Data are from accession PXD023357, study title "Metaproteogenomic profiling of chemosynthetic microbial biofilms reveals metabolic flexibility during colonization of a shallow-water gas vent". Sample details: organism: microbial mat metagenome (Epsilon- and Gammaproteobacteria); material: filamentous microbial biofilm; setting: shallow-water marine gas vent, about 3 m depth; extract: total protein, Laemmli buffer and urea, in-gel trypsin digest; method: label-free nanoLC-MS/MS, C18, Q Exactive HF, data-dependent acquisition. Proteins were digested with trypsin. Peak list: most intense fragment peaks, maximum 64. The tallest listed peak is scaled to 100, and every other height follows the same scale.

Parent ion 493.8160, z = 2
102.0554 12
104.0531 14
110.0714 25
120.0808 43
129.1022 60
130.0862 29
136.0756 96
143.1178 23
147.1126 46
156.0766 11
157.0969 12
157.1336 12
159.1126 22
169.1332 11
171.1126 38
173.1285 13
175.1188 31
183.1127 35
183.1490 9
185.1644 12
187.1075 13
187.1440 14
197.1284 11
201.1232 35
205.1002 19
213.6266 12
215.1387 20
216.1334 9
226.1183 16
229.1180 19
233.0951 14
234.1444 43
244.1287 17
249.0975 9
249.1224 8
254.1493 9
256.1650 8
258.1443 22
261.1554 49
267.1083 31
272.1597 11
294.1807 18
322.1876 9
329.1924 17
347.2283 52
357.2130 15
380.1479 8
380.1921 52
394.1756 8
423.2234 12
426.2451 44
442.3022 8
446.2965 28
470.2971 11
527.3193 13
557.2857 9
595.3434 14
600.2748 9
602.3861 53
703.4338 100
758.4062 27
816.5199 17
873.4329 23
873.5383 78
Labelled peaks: y1 +K = 147.1126, y2 +S = 234.1444, y3 +L = 347.2283, y4 +V = 446.2965, y6 +GV = 602.3861, y7 +T = 703.4338, y8 +I = 816.5199, y9 +G = 873.5383, b2 +IG = 171.1126, y1-H2O = 129.1022, y1-NH3 = 130.0862, y2-H2O = 216.1334, a2 = 143.1178, int GIT-H2O = 254.1493, int GVV = 256.1650, int TGV = 258.1443, int GIT = 272.1597, int TGVV = 357.2130
Interpretation: IGITGVVLSK, high
Modified residues: none; Elemental formula: C45H83N11O13; Calculated monoisotopic mass: 985.6172 Da; Precursor error: +0.3 ppm; Intensity explained: 41%